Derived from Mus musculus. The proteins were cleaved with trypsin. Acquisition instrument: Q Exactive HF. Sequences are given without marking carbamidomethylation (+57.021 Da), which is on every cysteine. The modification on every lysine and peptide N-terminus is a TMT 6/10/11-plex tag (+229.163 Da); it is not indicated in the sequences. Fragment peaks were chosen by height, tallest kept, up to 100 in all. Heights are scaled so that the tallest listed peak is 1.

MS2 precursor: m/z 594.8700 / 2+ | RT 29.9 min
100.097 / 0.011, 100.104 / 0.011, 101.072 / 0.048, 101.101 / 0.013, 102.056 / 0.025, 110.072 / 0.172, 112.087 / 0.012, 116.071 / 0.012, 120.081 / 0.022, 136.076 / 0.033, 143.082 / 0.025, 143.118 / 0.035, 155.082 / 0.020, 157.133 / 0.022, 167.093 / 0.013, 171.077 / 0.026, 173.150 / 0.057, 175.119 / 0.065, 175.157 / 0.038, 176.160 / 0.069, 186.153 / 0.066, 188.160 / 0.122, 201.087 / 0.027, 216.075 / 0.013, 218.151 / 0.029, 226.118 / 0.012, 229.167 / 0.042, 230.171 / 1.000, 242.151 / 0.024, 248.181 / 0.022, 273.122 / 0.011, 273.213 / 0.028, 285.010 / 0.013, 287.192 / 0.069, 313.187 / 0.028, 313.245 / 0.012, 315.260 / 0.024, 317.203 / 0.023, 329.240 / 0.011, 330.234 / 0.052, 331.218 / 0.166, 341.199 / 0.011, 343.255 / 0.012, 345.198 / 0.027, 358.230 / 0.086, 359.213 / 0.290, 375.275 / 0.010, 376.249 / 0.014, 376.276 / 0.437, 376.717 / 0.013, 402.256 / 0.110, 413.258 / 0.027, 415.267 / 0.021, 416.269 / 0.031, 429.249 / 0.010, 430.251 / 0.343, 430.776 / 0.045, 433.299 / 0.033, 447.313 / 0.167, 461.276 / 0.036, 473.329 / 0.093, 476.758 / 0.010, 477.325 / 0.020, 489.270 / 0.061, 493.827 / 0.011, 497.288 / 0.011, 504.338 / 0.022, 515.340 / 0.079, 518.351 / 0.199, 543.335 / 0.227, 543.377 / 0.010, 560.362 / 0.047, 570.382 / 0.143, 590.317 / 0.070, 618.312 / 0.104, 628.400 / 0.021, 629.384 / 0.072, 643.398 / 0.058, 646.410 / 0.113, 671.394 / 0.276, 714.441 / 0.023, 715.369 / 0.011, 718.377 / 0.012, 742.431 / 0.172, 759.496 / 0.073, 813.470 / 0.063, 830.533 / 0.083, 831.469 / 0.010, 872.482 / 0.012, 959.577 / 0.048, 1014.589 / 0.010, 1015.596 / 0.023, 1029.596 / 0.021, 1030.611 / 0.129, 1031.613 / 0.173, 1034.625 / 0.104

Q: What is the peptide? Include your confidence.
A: EALQAAK - 90%

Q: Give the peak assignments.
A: 101.07 immonium Q, 102.06 immonium E, 143.08 internal AA, 230.17 cleaved tag, 242.15 internal LQ, 313.19 internal ALQ, 331.22 a1, 359.21 b1, 376.28 y1, 402.26 a2, 430.25 b2, 447.31 y2, 515.34 a3, 518.35 y3, 543.34 b3, 628.40 y4-H2O, 629.38 y4-NH3, 643.40 a4, 646.41 y4, 671.39 b4, 714.44 a5, 742.43 b5, 759.50 y5, 813.47 b6, 830.53 y6
Apparently also in the isolation window: GAMEPPK (2+), giving 358.23 b2, 473.33 y2, 489.27 b3, 570.38 y3, 618.31 b4, 715.37 b5